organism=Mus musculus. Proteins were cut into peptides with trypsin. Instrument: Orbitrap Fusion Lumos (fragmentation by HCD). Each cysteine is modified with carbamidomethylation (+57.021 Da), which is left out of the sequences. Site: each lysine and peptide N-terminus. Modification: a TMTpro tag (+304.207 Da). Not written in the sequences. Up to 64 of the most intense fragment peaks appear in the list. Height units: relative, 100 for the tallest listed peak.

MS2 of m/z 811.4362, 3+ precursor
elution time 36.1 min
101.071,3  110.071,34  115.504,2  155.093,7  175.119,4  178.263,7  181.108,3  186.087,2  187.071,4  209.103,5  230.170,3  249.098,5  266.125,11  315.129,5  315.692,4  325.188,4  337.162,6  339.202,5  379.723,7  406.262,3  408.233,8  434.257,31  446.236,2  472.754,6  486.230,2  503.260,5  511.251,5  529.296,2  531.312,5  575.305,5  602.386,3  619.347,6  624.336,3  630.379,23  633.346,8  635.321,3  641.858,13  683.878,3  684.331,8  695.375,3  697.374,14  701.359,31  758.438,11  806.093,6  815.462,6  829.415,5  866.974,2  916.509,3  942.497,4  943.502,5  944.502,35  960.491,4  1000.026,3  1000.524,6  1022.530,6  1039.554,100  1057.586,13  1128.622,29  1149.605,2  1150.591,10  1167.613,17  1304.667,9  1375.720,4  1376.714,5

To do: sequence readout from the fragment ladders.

The precursor sits at m/z 811.4362 with charge 3+, so the neutral mass is 2431.287 Da.

The y series goes from the C-terminus, and its starting value is water plus a proton (19.018):
y1 175.119: +156.101 = R
y? 446.236: +271.117 = perhaps D + R (order unknown)
y? 503.260: +57.024 = G
y? 701.359: +198.099 = perhaps P + T (order unknown)
y? 829.415: +128.056 = Q
y? 942.497: +113.082 = L/I
y? 1039.554: +97.057 = P
y? 1167.613: +128.059 = Q
y? 1304.667: +137.054 = H
y? 1375.720: +71.053 = A
From the last y ion up to MH+: 1056.57 = a gap that this step does not resolve

b series (read from the N-terminus; start 1.007, a proton):
b1 434.257: +433.250 = E with the terminal +304.21
b2 531.312: +97.055 = P
b3 630.379: +99.067 = V
b4 758.438: +128.059 = Q
b5 815.462: +57.024 = G
b6 944.502: +129.040 = E
b7 1057.586: +113.084 = L/I
b8 1128.622: +71.036 = A

Reading, N- to C-terminus: EPVQGELAHQPLQ{198.099}G{271.117}R (unresolved stretches are given as masses). L = Leu or Ile.

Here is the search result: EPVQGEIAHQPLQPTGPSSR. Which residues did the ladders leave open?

Gap 198.099 -> PT (198.100)
Gap 271.117 -> PSS (271.117)
The whole peptide comes to 2431.278 Da, against 2431.287 measured.

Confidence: 99%
Fragment annotation: 101.071 (immonium Q) | 110.071 (immonium H) | 175.119 (y1) | 181.108 (int(AH-CO)) | 186.087 (int(QG)) | 187.071 (int(GE)) | 209.103 (int(AH)) | 266.125 (int(HQ)) | 315.129 (int(QGE)) | 325.188 (int(PVQ)) | 337.162 (int(AHQ)) | 339.202 (int(QPL)) | 406.262 (a1) | 434.257 (b1) | 446.236 (y4) | 486.230 (y5-NH3) | 503.260 (y5) | 511.251 (int(PVQGE)) | 531.312 (b2) | 575.305 (y11-H2O^2) | 602.386 (a3) | 624.336 (b9-H2O^2) | 630.379 (b3) | 633.346 (b9^2) | 684.331 (y7-NH3) | 697.374 (b10^2) | 701.359 (y7) | 758.438 (b4) | 815.462 (b5) | 829.415 (y8) | 916.509 (a6) | 942.497 (y9) | 944.502 (b6) | 1000.026 (y19^2) | 1000.524 (y19^2+i) | 1022.530 (y10-NH3) | 1039.554 (y10) | 1057.586 (b7) | 1128.622 (b8) | 1149.605 (y11-H2O) | 1150.591 (y11-NH3) | 1167.613 (y11) | 1304.667 (y12) | 1375.720 (y13) | 1376.714 (b10-NH3)